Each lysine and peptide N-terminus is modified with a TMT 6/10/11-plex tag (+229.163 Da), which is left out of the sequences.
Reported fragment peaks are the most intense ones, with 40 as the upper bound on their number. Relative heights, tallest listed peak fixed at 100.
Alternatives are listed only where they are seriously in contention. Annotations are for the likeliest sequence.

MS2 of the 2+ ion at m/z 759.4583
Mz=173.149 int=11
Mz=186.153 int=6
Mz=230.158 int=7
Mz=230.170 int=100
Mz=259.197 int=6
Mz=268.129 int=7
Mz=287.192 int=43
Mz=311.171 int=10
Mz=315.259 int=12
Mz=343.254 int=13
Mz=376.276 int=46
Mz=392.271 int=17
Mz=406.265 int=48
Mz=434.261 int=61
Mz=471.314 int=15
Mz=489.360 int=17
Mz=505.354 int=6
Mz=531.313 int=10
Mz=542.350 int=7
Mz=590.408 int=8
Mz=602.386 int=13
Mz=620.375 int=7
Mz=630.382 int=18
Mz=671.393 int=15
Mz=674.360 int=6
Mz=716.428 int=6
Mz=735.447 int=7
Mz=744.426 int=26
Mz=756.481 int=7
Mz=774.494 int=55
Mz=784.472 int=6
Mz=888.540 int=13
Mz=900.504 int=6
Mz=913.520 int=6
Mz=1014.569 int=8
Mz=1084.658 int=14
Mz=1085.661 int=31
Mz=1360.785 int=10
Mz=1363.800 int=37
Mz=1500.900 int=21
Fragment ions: 376.28 = y1, 489.36 = y2, 590.41 = y3, 774.49 = y5, 888.54 = y6, 1084.66 = y8, 287.19 = b1, 434.26 = b2, 531.31 = b3, 630.38 = b4, 744.43 = b5, 756.48 = y5-H2O, 259.20 = a1, 406.27 = a2, 602.39 = a4, 716.43 = a5, 311.17 = internal PVN, 230.17 = intact tag
Best hit: GFPVNPSTLK 0.99
Precursor mass error: +0.1 ppm
Intensity explained: 66%
Bond coverage: 8 of 9
Order not fixed by the main ion series: P6-S7

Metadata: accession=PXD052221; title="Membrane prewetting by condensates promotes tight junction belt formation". The sample under study is from Canis lupus familiaris. Sample conditions: strain: MDCK-II. Digestion was done with trypsin. Source instrument: Orbitrap Fusion Lumos.